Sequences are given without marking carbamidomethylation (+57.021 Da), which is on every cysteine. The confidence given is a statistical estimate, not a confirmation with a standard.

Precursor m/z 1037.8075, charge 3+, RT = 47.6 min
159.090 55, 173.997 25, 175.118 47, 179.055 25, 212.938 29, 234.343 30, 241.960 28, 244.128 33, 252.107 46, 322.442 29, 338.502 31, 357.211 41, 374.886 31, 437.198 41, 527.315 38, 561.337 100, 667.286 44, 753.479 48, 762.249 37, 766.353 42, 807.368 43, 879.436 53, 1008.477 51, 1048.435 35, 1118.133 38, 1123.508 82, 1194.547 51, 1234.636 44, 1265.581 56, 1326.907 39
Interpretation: KDVALLIDGEESWM[Oxidation]QDAADELVTEMMR (prob. 0.90)
PTMs: oxidation on M14; Elemental formula: C131H211N33O48S3; Calculated mass: 3110.4246 Da; Error: -7.7 ppm; Intensity explained: 50%; Bond coverage: 12 of 26; Source protein: Proline dehydrogenase (Fjoh_2814, A5FG39); Order not shown by the fragments: K1-D2, V3-L5, D8-D16, T23-E24
Fragment ions: 159.090 immonium W; 175.118 y(1); 244.128 b(2); 437.198 y(3); 527.315 b(5); 667.286 y(5); 753.479 b(7); 766.353 y(6); 879.436 y(7); 1008.477 y(8); 1123.508 y(9); 1194.547 y(10); 1265.581 y(11)

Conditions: In terms of species, the sample is from Flavobacterium johnsoniae UW101. Conditions of this sample: strain: UW101; material: soluble fraction; extract: SDS-PAGE gel bands, trypsin digest. Enzyme: trypsin. Acquisition instrument: Orbitrap Fusion Lumos.